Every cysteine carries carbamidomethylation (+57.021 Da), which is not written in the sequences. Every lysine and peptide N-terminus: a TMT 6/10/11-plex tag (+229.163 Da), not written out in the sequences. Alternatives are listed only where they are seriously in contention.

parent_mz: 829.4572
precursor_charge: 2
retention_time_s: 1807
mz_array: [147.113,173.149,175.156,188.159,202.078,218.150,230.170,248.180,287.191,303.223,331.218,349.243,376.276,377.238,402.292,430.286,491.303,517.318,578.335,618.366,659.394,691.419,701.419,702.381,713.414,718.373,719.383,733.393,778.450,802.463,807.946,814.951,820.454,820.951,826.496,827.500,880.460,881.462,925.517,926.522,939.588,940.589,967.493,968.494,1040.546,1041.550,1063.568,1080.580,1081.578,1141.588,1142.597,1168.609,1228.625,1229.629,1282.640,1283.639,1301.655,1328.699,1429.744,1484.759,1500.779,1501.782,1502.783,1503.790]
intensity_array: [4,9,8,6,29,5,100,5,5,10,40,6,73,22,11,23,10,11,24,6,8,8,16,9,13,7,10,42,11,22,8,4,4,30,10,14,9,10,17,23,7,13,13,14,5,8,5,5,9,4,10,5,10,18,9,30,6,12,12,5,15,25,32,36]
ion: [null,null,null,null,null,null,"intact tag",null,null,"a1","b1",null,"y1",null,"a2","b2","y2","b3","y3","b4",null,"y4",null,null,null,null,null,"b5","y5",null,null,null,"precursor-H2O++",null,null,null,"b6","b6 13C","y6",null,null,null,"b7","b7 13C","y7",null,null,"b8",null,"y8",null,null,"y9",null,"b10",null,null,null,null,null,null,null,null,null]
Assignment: TVSTDFSISDK (0.99)
Modifications: only the fixed ones | Intensity explained: 48% | Bond coverage: 10 of 10 | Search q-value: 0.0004 | Measured neutral mass: 1656.900 Da

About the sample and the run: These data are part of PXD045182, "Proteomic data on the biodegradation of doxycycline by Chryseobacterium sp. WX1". Material from Chryseobacterium sp. P567 was analysed. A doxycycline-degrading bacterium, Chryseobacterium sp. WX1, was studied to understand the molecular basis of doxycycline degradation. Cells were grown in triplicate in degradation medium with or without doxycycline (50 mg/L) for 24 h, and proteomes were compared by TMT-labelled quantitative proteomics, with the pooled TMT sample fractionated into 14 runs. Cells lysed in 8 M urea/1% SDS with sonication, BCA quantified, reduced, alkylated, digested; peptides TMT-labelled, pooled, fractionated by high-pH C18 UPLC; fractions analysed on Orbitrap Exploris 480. Recorded for this sample: strain: WX1; material: cells; time: 24 h; medium: doxycycline degradation medium. Proteins were proteolysed with trypsin. Instrument = Orbitrap Exploris 480; fragmentation = HCD.